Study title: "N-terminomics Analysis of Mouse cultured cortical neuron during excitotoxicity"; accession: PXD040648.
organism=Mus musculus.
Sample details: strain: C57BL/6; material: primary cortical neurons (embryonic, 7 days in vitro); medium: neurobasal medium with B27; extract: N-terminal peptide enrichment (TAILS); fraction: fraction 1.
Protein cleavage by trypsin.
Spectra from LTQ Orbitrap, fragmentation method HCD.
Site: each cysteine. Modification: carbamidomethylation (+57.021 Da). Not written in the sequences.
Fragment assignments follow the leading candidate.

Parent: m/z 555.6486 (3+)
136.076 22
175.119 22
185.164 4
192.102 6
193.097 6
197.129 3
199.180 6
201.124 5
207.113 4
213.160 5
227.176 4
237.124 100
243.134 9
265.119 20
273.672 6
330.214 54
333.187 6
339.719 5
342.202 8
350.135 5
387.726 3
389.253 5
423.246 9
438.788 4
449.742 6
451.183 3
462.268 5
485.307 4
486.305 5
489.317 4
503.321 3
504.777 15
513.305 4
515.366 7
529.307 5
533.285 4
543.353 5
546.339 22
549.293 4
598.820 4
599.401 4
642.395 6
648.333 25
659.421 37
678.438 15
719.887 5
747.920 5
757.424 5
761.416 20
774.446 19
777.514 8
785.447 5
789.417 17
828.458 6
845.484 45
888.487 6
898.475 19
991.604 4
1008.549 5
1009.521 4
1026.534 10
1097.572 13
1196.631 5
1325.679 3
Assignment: no peptide assigned